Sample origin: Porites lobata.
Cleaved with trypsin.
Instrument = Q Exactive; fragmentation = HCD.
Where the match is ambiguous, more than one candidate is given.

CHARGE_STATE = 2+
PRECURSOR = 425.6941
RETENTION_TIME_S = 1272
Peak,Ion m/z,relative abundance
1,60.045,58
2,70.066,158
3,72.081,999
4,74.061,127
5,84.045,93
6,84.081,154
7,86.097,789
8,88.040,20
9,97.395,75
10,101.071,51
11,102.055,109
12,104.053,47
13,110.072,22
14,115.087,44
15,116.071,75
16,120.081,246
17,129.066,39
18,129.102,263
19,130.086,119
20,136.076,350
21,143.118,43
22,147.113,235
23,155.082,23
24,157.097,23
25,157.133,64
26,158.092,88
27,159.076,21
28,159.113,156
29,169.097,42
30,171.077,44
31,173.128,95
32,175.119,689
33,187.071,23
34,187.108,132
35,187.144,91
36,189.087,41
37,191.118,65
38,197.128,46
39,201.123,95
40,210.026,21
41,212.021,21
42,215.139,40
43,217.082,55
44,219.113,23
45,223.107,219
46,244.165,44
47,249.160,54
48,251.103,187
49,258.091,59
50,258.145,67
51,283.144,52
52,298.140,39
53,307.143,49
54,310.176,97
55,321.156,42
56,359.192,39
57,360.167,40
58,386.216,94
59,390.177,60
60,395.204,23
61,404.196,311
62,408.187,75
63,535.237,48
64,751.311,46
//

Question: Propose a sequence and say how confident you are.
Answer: VSEMPC[Carbamidomethyl]K
Reliability: secure
Runners-up: -

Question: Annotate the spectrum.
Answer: 60.045 is S immonium, 70.066 is P immonium, 72.081 is V immonium, 84.045 is E-H2O immonium, 84.081 is K-NH3 immonium, 102.055 is E immonium, 104.053 is M immonium, 129.102 is y1-H2O, 130.086 is y1-NH3, 147.113 is y1, 159.113 is a2, 169.097 is b2-H2O, 187.108 is b2, 298.140 is b3-H2O, 307.143 is y2, 404.196 is y3, 535.237 is y4, 751.311 is y6

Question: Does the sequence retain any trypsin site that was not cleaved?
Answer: No, none.

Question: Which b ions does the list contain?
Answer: b2.

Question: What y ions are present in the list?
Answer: y1, y2, y3, y4 and y6.

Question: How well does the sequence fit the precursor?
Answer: The error is +1.4 ppm relative to the theoretical m/z of 425.6935.